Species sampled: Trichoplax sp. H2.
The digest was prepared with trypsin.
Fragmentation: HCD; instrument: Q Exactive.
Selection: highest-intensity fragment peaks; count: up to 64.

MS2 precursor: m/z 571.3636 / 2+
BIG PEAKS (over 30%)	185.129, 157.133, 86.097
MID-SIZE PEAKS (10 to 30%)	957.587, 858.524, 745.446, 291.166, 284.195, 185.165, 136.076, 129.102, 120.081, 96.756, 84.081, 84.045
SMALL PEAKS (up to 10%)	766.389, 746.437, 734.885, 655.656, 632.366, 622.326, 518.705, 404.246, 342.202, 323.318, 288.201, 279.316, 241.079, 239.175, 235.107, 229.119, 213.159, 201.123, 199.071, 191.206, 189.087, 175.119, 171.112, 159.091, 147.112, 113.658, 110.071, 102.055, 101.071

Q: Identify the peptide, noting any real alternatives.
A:
1. ALVLLDLIGSK (prob. 99%)

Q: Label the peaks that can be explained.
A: 84.081 (immonium K-NH3), 86.097 (immonium L/I), 129.102 (y(1)-H2O), 147.112 (y(1)), 157.133 (a(2)), 171.112 (int(IG)), 185.129 (b(2)), 185.165 (int(LV-CO)), 201.123 (int(LD-CO)), 213.159 (int(LV)), 229.119 (int(LD)), 284.195 (b(3)), 291.166 (y(3)), 342.202 (int(LLD)), 404.246 (y(4)), 632.366 (y(6)), 745.446 (y(7)), 858.524 (y(8)), 957.587 (y(9))

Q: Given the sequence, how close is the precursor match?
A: The calculated m/z is 571.3632, so the error is +0.7 ppm.

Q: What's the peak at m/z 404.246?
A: Peak at m/z 404.246, assigned y(4): the last 4 residues (IGSK), charge 1+.

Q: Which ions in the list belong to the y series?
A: y1, y3, y4, y6, y7, y8 and y9.

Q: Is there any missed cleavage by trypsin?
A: None were missed.